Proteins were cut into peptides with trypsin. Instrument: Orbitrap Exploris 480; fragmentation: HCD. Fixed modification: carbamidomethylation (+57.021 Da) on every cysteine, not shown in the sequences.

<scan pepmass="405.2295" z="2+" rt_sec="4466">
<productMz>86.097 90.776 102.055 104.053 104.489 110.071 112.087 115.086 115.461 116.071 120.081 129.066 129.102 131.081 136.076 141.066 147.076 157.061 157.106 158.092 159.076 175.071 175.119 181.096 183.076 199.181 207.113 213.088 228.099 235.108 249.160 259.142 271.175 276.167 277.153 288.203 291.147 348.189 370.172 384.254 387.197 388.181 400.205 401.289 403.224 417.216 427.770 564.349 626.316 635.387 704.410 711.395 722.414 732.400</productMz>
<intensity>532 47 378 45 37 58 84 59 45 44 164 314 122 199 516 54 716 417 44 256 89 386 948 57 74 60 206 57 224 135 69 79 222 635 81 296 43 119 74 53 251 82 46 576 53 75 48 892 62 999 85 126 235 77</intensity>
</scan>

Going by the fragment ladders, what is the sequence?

The precursor's neutral mass is 808.444 Da, given m/z 405.2295 and charge 2+.

y-ion ladder, read starting at the C-terminus, from H2O plus a proton (19.018):
y1 175.119: +156.101 = R
y2 288.203: +113.084 = L/I
y3 401.289: +113.086 = L/I
y4 564.349: +163.060 = Y
y5 635.387: +71.038 = A
y6 722.414: +87.027 = S
Intact peptide (MH+) less the final y ion: 87.04 = S

Sequence matched: SSAYLLR (theoretical mass 808.444 Da). The mass differences alone cannot distinguish L from I.

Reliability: very strong
Annotation:
y1	175.119
y2	288.203
y3	401.289
y4	564.349
y5	635.387
y6	722.414
b2	175.071
y1-NH3	158.092
y2-NH3	271.175
y6-H2O	704.410
b2-H2O	157.061
b3-H2O	228.099
a2	147.076
internal SA-CO	131.081
internal SA-H2O	141.066
internal SA	159.076
internal AY-CO	207.113
internal AY	235.108
internal YL-CO	249.160
internal YL	277.153
internal AYL	348.189
immonium L/I	86.097
immonium R-NH3	112.087
immonium Y	136.076